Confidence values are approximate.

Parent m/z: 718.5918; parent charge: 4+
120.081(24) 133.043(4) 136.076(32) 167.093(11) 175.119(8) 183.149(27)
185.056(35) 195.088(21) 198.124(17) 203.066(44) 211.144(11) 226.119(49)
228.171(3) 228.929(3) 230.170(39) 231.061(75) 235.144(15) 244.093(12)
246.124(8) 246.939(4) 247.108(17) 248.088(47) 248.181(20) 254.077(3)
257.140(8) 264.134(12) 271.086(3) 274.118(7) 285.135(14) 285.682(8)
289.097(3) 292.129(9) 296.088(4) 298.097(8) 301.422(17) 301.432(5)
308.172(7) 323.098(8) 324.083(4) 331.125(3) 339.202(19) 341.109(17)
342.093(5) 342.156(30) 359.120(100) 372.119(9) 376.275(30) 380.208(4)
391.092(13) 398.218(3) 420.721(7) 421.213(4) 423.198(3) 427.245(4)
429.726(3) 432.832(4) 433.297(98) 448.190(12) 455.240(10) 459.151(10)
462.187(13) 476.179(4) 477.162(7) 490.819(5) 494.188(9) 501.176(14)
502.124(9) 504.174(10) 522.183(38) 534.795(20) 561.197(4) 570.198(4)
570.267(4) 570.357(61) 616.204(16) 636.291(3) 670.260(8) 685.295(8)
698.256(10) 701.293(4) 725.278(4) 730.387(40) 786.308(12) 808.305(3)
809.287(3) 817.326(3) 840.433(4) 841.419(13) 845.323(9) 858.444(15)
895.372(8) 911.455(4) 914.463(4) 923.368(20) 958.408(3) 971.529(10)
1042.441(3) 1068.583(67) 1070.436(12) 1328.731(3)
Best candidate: DDQYVPQC(+57.02)DDLGHFIPLQC(+57.02)HGK(+229.16) (confident, 99%)
Formula: C122[13C]4H188N33[15N]O39S2 | Calculated mass: 2870.3319 Da | Precursor mass error: +2.2 ppm | Share of listed intensity explained: 71% | Observed mass: 2870.338 Da | Residues whose order the peaks leave open: V5-H13, F14-I15
Fragment assignments: F immonium = 120.08, C(cam) immonium = 133.04, Y immonium = 136.08, internal-GH-CO = 167.09, internal-IP-CO = 183.15, internal-GH = 195.09, internal-PQ-CO = 198.12, a2 = 203.07, internal-IP = 211.14, internal-PQ = 226.12, tag ion = 230.17, b2 = 231.06, internal-DQ = 244.09, internal-HF-CO = 257.14, internal-QY-CO = 264.13, internal-HF = 285.14, y3^2 = 285.68, internal-QC(+57.02) = 289.10, internal-QY = 292.13, internal-C(+57.02)H = 298.10, internal-LGH = 308.17, a3 = 331.13, internal-PLQ = 339.20, b3-H2O = 341.11, b3-NH3 = 342.09, internal-GHF = 342.16, b3 = 359.12, y1 = 376.28, internal-C(+57.02)DD = 391.09, internal-HFI = 398.22, y5-NH3^2 = 421.21, internal-DLGH = 423.20, y5^2 = 429.73, y2 = 433.30, internal-LGHF = 455.24, a4 = 494.19, internal-PQC(+57.02)D = 501.18, b4-H2O = 504.17, b4 = 522.18, y7^2 = 534.80, y3 = 570.36, internal-PQC(+57.02)DD = 616.20, internal-PLQC(+57.02)H = 636.29, y4 = 730.39, y5-NH3 = 841.42, y5 = 858.44, y6 = 971.53, y7 = 1068.58, y9 = 1328.73

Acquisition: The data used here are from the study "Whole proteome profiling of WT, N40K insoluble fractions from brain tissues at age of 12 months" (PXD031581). The sample comes from Mus musculus. Sample details: run type: fraction series; material: hippocampus; time: 12 months of age; extract: RIPA-insoluble fraction (8 M urea, 2% SDS); tmt mix: wild type and N40K transgenic; fraction: 36. Enzyme: trypsin. The measurements used Q Exactive HF as the mass spectrometer and HCD for fragmentation.